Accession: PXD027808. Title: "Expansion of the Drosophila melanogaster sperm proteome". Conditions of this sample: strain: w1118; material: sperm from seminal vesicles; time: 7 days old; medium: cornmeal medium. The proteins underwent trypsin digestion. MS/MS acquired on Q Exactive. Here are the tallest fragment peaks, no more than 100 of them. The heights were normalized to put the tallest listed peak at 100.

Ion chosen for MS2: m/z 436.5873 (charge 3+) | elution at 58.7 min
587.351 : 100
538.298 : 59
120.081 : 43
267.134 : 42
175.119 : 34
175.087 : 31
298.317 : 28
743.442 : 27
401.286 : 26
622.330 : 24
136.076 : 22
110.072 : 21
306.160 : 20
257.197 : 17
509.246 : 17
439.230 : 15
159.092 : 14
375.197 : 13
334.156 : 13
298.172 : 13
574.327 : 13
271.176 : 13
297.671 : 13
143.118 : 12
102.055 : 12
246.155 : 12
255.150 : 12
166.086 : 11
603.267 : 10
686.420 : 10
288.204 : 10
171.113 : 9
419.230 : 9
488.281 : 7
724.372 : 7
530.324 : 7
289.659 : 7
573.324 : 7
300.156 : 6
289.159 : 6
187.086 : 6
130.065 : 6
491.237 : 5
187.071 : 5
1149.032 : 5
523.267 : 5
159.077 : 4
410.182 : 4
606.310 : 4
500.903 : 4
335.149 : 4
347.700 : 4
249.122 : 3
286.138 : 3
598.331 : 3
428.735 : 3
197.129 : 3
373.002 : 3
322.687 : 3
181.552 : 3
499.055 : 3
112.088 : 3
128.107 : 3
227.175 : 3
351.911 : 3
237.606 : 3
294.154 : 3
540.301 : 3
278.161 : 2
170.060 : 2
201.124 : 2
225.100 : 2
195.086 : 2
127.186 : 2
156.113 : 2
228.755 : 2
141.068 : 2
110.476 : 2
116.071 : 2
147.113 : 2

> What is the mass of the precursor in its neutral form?
M = (m/z − 1.00728) × 3 = 1306.740 Da.

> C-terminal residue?
R (arginine).

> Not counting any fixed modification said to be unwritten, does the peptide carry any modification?
The answer is no.

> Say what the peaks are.
  587.351 y5
  175.119 y1
  401.286 y3
  622.330 b6
  110.072 imm H
  509.246 b5
  271.176 y2-NH3
  102.055 imm E
  686.420 y6
  288.204 y2
  530.324 y4
  300.156 internal GEI
  491.237 b5-H2O
  286.138 internal VGE
  112.088 imm R-NH3
  294.154 b3

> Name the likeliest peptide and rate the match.
VGHSQLVGEIIR
Confidence: very high
Competing matches: none close

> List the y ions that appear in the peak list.
y1, y2, y3, y4, y5 and y6.

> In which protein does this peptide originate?
H(+)-transporting two-sector ATPase (Vha68-3, Q9VK47), residues 167 to 178.

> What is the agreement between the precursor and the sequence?
The mass error is +3.3 ppm, as the calculated m/z is 436.5859.

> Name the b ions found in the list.
b3, b5 and b6.